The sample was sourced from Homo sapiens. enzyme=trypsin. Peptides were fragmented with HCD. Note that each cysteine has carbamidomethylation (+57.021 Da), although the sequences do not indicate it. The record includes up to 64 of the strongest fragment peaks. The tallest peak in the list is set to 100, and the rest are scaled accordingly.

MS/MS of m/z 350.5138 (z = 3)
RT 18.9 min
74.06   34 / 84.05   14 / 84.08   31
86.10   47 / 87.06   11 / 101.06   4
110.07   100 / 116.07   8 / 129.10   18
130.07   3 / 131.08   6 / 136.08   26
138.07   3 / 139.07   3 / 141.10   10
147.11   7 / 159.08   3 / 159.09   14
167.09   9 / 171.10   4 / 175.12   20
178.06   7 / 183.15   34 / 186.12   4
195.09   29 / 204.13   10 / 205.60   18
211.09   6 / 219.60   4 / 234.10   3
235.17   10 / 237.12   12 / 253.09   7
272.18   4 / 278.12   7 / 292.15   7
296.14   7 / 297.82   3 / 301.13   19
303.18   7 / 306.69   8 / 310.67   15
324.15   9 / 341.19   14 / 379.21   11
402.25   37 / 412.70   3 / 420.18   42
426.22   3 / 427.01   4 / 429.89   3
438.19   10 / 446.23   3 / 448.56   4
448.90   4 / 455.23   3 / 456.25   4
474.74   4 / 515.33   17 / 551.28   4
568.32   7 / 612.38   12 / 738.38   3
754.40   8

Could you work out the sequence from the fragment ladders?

With a charge of 3+, the precursor at m/z 350.5138 amounts to 1048.520 Da as a neutral molecule.

y ions, from the C-terminus, starting at water plus a proton (19.018):
y1 147.11: +128.09 = K
y2 204.13: +57.02 = G
y3 341.19: +137.06 = H
y4 455.23: +114.04 = N
y5 568.32: +113.09 = L/I
y6 754.40: +186.08 = W
Gap between the last y ion and the whole peptide (MH+): 295.13 = a gap of unknown composition

The b series is read from the N-terminus and starts from a proton (1.007):
b2 159.08: +158.07 = a mass that would fit A + S, or G + T
b3 296.14: +137.06 = H

What the steps support is [158.07 Da]HWLNHGK; they leave the rest open. L is written for L/I.

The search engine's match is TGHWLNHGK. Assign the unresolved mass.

TG accounts for the 158.07 gap (calc. 158.069).
Peptide mass: 1048.520 Da (calculated).

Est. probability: 99%
Peaks accounted for: 147.11 -> y1 | 74.06 -> y1(2+) | 204.13 -> y2 | 341.19 -> y3 | 171.10 -> y3(2+) | 455.23 -> y4 | 568.32 -> y5 | 754.40 -> y6 | 446.23 -> y7(2+) | 297.82 -> y7(3+) | 474.74 -> y8(2+) | 159.08 -> b2 | 296.14 -> b3 | 129.10 -> y1-H2O | 186.12 -> y2-H2O | 278.12 -> b3-H2O | 131.08 -> a2 | 84.08 -> imm(K-NH3) | 86.10 -> imm(L/I) | 87.06 -> imm(N) | 110.07 -> imm(H) | 159.09 -> imm(W)